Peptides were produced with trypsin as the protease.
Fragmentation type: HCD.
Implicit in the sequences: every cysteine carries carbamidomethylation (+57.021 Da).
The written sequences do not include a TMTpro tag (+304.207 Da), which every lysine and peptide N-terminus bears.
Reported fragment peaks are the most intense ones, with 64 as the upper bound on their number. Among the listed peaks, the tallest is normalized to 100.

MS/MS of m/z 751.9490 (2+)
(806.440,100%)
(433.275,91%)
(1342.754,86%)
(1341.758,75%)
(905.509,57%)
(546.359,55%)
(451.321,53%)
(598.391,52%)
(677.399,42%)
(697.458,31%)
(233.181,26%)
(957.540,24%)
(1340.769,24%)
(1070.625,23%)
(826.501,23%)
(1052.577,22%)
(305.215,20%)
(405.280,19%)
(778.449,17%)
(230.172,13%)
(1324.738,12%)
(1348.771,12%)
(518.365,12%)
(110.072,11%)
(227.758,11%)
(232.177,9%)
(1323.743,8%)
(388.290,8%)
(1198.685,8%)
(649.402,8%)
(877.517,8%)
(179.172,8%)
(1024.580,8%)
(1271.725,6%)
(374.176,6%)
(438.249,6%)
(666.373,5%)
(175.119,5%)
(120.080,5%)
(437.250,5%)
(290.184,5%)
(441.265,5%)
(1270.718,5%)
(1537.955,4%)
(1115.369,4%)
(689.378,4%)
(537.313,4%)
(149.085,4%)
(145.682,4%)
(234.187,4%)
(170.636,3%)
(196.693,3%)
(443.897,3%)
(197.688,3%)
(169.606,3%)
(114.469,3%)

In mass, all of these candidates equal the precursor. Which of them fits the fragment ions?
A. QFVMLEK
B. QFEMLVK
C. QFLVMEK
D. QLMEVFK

Option D. Looking at matched b and y ions, we get 4 for A, 4 for B, 4 for C and 12 for D.

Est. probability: 99%
Interpreted peaks: 120.08 immonium F, 305.22 cleaved tag, 374.18 int. LME, 405.28 a1, 433.28 b1, 451.32 y1, 518.37 a2, 546.36 b2, 598.39 y2, 649.40 a3, 677.40 b3, 697.46 y3, 778.45 a4, 806.44 b4, 826.50 y4, 877.52 a5, 905.51 b5, 957.54 y5, 1024.58 a6, 1052.58 b6, 1070.63 y6